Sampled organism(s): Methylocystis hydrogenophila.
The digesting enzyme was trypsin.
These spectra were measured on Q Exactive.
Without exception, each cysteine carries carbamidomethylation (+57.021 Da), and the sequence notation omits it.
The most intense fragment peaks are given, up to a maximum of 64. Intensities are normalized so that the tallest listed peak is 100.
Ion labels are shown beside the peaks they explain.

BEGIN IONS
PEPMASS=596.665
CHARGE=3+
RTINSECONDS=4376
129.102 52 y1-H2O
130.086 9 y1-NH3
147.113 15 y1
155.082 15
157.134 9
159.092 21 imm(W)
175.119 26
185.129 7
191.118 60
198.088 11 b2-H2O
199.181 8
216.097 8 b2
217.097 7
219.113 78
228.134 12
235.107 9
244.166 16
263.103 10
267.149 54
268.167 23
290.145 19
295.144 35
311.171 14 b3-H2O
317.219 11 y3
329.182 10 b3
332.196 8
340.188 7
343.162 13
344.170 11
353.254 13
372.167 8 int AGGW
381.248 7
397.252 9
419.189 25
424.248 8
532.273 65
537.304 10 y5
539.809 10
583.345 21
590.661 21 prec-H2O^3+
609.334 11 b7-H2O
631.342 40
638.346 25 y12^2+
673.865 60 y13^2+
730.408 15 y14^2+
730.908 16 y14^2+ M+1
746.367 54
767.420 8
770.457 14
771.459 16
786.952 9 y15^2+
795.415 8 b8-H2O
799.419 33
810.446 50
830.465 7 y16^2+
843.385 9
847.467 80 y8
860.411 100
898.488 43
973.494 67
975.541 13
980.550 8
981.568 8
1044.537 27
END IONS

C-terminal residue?
K, that is, lysine.

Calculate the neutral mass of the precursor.
M = (m/z − 1.00728) × 3 = 1786.973 Da.

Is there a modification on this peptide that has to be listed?
No.

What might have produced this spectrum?
QSLIAGGWKPNVGYGLK
Conf.: 99%
Further peaks fit a co-eluting peptide: FALNDVIEDR, charge 2, m/z 596.30; its peaks: y1 175.119, b2 219.113, y2 290.145, b3 332.196, y3 419.189, y4 532.273, y5 631.342, y6 746.367, y7 860.411, y8 973.494, y9 1044.537